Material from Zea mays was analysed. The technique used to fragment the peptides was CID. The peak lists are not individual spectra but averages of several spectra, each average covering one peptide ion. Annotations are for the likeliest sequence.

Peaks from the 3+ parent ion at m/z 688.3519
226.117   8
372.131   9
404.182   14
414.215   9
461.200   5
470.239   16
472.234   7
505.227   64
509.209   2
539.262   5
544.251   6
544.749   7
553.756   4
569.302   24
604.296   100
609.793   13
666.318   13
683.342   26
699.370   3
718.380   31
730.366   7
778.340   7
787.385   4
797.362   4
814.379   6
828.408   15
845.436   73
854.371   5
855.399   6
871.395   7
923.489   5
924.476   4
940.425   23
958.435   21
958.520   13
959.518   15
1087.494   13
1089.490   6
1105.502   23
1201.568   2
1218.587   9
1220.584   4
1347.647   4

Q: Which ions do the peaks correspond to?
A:
  404.182 y3 +NDR
  505.227 y4 +T
  604.296 y5 +V
  845.436 y7 +QL
  958.520 y8 +L
  226.117 b3 +PGA
  470.239 b5 +LM
  569.302 b6 +V
  683.342 b7 +N
  814.379 b8 +M
  871.395 b9 +G
  958.435 b10 +S
  1105.502 b11 +F
  1218.587 b12 +L
  699.370 y6-H2O
  828.408 y7-NH3
  414.215 y7-H2O++
  666.318 b7-NH3
  797.362 b8-NH3
  854.371 b9-NH3
  940.425 b10-H2O
  1087.494 b11-H2O
  1201.568 b12-NH3
  959.518 y8 isotope

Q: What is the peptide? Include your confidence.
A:
1) PGALMVNMGSFLQLVTNDR | 99%

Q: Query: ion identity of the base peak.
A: The peak at m/z 604.296 belongs to y5, i.e. the last 5 residues (VTNDR), charge 1+.